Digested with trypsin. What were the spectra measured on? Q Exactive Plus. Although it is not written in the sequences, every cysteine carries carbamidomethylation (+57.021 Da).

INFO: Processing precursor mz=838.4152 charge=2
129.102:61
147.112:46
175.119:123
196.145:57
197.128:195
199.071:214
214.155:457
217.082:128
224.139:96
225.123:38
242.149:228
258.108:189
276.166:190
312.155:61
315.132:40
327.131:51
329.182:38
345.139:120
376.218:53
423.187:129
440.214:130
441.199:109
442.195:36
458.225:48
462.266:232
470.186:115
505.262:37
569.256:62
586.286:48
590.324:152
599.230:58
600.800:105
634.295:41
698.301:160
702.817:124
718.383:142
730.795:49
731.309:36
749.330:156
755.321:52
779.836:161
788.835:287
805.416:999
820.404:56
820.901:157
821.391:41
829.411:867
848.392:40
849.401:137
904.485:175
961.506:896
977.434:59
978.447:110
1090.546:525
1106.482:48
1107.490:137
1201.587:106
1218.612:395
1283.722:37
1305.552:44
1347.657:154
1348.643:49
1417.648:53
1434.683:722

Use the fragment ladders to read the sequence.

Precursor m/z 838.4152 at 2+ works out to 1674.816 Da neutral mass.

We read the y series from the C-terminus, starting from water plus a proton (19.018):
y1 175.119: +156.101 = R
y2 276.166: +101.047 = T
y4 462.266: +186.100 = a gap, perhaps S + V
y5 590.324: +128.058 = Q
y6 718.383: +128.059 = Q
y7 805.416: +87.033 = S
y8 904.485: +99.069 = V
y9 961.506: +57.021 = G
y10 1090.546: +129.040 = E
y11 1218.612: +128.066 = Q
y12 1347.657: +129.045 = E
y13 1434.683: +87.026 = S
Taking the last y ion from MH+ leaves 241.14 = a gap, perhaps L/I + Q

Stepping through the b ions from the N-terminus, beginning from a proton (1.007):
b2 242.149: +241.142 = a gap, perhaps L/I + Q
b3 329.182: +87.033 = S
b4 458.225: +129.043 = E
b5 586.286: +128.061 = Q

Putting the steps together: [241.142 Da]SEQEGVSQQ[186.100 Da]TR. This is not a full sequence.

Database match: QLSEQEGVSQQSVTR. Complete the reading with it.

QL accounts for the 241.142 gap (calc. 241.143).
SV accounts for the 186.100 gap (calc. 186.100).
Total: 1674.817 Da calculated, 1674.816 Da from the precursor.

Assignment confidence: secure
Interpreted peaks:
ion	m/z
y1+	175.119
int. SE-H2O	199.071
a2+	214.155
int. SE	217.082
b2-H2O+	224.139
b2-NH3+	225.123
b2+	242.149
int. EQ	258.108
y2+	276.166
b3-NH3+	312.155
int. QEG	315.132
int. SEQ-H2O	327.131
b3+	329.182
int. SEQ	345.139
b4-H2O+	440.214
b4-NH3+	441.199
b4+	458.225
y4+	462.266
b5-NH3+	569.256
b5+	586.286
y5+	590.324
y11-H2O++	600.800
b6-NH3+	698.301
y6+	718.383
b7-NH3+	755.321
y7+	805.416
parent-H2O++	829.411
y8+	904.485
y9+	961.506
y10+	1090.546
y11-NH3+	1201.587
y11+	1218.612
y12+	1347.657
y13-NH3+	1417.648
y13+	1434.683